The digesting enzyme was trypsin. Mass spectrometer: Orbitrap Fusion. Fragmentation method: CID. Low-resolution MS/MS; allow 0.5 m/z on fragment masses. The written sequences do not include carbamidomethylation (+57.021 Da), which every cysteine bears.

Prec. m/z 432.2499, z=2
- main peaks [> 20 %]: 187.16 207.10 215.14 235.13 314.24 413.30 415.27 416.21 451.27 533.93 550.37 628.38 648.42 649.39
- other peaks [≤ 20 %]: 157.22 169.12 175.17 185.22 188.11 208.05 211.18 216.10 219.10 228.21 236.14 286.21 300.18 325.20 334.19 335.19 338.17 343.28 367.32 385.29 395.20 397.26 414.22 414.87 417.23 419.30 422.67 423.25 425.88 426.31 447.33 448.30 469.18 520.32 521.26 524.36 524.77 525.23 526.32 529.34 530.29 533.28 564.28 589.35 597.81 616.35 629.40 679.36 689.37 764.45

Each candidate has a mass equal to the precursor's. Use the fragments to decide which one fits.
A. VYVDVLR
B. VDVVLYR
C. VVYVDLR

B, that is, VDVVLYR. The b and y ion matches total 3 for A, 12 for B and 3 for C.

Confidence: 99%
Matched peaks:
157.22  y1-H2O
175.17  y1
187.16  a2
215.14  b2
286.21  a3
314.24  b3
325.20  y5(2+)
338.17  y2
385.29  a4
395.20  b4-H2O
413.30  b4
414.22  b4 iso1
423.25  prec-H2O(2+)
451.27  y3
526.32  b5
533.28  y4-NH3
550.37  y4
649.39  y5
689.37  b6
764.45  y6